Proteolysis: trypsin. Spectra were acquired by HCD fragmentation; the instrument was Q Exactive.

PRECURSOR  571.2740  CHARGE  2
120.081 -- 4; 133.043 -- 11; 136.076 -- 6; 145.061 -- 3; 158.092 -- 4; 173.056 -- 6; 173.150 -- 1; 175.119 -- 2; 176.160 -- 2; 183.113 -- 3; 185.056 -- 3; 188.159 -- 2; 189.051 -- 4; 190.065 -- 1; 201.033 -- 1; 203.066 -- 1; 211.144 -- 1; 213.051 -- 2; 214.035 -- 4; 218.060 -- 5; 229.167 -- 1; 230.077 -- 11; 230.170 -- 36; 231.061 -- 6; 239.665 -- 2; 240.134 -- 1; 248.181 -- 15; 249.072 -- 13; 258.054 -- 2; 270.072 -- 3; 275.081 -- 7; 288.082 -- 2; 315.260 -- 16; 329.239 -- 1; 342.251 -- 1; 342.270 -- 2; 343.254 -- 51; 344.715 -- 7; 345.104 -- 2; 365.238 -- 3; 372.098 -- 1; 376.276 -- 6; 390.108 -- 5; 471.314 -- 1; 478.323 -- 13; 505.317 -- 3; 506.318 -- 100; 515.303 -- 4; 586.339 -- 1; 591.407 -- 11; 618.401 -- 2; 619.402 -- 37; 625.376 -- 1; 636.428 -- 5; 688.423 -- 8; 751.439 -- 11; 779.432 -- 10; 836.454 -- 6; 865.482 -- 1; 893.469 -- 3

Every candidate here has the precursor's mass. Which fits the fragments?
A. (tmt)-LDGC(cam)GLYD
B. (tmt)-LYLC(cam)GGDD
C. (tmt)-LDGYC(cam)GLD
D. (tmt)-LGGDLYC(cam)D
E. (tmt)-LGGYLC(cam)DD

B fits best. For the b and y ions, the match counts are 2 for A, 7 for B, 2 for C, 1 for D and 3 for E.

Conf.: 98%
Fragment matches: 249.072 = y2, 343.254 = b1, 506.318 = b2, 619.402 = b3, 779.432 = b4, 836.454 = b5, 893.469 = b6, 231.061 = y2-H2O, 288.082 = y3-H2O, 345.104 = y4-H2O, 315.260 = a1, 478.323 = a2, 591.407 = a3, 751.439 = a4, 865.482 = a6, 145.061 = int. GD-CO, 173.056 = int. GD, 190.065 = int. C(cam)G-CO, 218.060 = int. C(cam)G, 230.077 = int. GGD, 275.081 = int. C(cam)GG, 390.108 = int. C(cam)GGD, 133.043 = immonium C(cam), 136.076 = immonium Y, 230.170 = cleaved tag